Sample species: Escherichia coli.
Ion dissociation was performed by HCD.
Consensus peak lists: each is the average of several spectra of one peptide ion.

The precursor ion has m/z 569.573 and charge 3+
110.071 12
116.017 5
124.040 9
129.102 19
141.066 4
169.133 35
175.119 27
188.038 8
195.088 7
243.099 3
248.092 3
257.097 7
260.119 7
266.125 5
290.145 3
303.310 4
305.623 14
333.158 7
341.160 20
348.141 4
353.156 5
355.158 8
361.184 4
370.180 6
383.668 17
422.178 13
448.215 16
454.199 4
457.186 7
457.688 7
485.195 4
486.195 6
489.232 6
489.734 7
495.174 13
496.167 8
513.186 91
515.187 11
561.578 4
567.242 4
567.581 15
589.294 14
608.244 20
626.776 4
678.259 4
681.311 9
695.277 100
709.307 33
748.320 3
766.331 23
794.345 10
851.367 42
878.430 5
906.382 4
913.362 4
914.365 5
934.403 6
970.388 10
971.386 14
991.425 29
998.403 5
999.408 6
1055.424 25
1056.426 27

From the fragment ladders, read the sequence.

For precursor m/z 569.573 and charge 3+: neutral mass 1705.697 Da.

y series | from C-terminus | start H2O + H+ (19.018):
y1 175.119: +156.101 = R
y2 290.145: +115.026 = D
y3 361.184: +71.039 = A
y4 448.215: +87.031 = S
y? 608.244: +160.029 = possibly C + G
y? 695.277: +87.033 = S
y? 794.345: +99.068 = V
y? 851.367: +57.022 = G
y? 998.403: +147.036 = M(+15.99)
y? 1055.424: +57.021 = G
Beyond the last y ion, up to the whole peptide (MH+): 651.28 = a gap that this step does not resolve

From the N-terminus, the b series, with one proton (1.007) as its origin:
b2 195.088: +194.081 = possibly G + H
b3 266.125: +71.037 = A
b4 353.156: +87.031 = S
b? 709.307: +356.151 = a gap that this step does not resolve
b? 913.362: +204.055 = possibly C + T, or G + M(+15.99)

Across the two ladders, b 353.156 to the complement of y 1055.424: 299.13 = a gap that this step does not resolve

These steps get as far as [194.081]AS[299.13]GM(+15.99)GVS[160.029]SADR, leaving the gaps open.

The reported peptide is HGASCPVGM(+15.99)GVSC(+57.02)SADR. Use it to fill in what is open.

Gap 194.081 -> HG (194.080)
Gap 299.13 -> CPV (299.130)
Gap 160.029 -> C(+57.02) (160.031)
The whole peptide comes to 1705.697 Da, against 1705.697 measured.

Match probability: 0.99
Annotated peaks: 110.071 immonium H; 175.119 y1; 195.088 b2; 266.125 b3; 290.145 y2; 348.141 y6^2; 353.156 b4; 355.158 b8^2; 361.184 y3; 448.215 y4; 457.186 b10^2; 457.688 b10^2+i; 608.244 y5; 681.311 a8; 695.277 y6; 709.307 b8; 794.345 y7; 851.367 y8; 913.362 b10; 934.403 y9-CH4SO; 991.425 y10-CH4SO; 998.403 y9; 999.408 y9+i; 1055.424 y10; 1056.426 y10+i